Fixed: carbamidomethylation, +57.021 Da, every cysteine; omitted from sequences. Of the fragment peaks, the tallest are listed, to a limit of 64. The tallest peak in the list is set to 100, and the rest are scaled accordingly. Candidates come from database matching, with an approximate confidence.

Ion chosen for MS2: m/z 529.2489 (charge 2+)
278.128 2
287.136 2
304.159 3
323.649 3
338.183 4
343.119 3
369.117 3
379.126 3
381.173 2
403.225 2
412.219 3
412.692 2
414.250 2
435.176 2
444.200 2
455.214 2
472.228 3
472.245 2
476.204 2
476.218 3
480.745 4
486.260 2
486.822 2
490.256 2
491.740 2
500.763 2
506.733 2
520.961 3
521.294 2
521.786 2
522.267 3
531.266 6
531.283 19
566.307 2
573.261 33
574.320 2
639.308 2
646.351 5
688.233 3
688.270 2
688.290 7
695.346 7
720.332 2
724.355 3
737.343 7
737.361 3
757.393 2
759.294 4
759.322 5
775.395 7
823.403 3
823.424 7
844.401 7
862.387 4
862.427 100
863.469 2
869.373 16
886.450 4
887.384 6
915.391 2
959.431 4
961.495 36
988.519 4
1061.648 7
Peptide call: VAQADPDADR [99%]
Modified residues: none
Backbone bonds with an ion: 5 of 9
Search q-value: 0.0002
Protein: DNA translocase FtsK (ftsK, Q9A262)
Protein positions: 101-110
Organism: Caulobacter vibrioides
Annotation:
278.128 → y_5-H2O^2
287.136 → y_5^2
444.200 → y_8^2
476.204 → y_4
573.261 → y_5
688.290 → y_6
759.322 → y_7
869.373 → y_8-H2O
887.384 → y_8

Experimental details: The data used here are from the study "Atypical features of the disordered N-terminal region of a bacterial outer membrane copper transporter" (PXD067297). The sample is from Caulobacter vibrioides NA1000. Recorded for this sample: strain: NA1000; medium: PYE. The peptides result from digestion with trypsin. The data come from timsTOF Pro.